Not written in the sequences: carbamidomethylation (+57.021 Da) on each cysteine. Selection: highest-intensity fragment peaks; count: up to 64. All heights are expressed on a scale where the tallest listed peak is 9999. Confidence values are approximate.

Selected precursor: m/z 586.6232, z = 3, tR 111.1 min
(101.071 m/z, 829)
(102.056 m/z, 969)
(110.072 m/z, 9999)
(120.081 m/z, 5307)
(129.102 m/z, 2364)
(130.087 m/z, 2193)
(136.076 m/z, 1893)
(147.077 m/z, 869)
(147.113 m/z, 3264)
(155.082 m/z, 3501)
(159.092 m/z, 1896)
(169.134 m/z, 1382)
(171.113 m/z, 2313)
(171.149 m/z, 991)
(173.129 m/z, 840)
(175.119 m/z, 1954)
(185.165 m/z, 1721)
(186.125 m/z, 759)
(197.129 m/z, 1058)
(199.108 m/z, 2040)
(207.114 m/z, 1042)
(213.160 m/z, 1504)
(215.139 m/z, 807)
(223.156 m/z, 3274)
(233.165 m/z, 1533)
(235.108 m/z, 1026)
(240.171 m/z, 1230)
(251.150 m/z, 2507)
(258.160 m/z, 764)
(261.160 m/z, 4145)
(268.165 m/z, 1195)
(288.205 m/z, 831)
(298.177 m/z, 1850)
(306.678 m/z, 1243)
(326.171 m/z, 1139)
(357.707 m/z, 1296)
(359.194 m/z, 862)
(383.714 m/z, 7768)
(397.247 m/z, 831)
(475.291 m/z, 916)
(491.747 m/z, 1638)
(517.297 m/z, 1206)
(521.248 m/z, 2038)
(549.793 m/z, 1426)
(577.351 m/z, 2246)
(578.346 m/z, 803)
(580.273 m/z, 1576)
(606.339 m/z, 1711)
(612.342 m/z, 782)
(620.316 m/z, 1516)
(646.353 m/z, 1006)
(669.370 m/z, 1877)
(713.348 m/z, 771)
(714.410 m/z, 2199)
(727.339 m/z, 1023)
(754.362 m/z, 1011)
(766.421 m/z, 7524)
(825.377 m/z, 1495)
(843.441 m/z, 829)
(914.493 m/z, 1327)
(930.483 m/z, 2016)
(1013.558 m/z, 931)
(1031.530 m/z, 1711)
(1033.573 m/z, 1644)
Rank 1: HLEEAFTSEHW[+3.9949]LVR
ID confidence: 85%
Alternatives: none found
Mods: oxidation to kynurenine on W11
Formula: C79H116N22O24
Monoisotopic mass: 1756.8533 Da
Error: -3.1 ppm
Share of listed intensity explained: 33%
Bond coverage: 8 of 13
Neutral mass: 1756.848 Da
Ion assignments:
m/z 102.056: E immonium
m/z 110.072: H immonium
m/z 120.081: F immonium
m/z 159.092: W immonium
m/z 175.119: y1
m/z 223.156: a2
m/z 251.150: b2
m/z 357.707: y5++
m/z 577.351: y4
m/z 580.273: b5
m/z 714.410: y5
m/z 727.339: b6
m/z 754.362: y12++
m/z 843.441: y6
m/z 930.483: y7
m/z 1031.530: y8

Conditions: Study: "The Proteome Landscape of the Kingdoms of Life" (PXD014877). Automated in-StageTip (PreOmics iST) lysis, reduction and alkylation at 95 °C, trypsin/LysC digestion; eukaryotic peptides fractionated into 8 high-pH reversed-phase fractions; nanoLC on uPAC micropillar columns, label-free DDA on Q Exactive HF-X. Recorded for this sample: organism: Gallus gallus; fraction: high-pH fraction 7. Digest: trypsin. How were the ions fragmented? By HCD.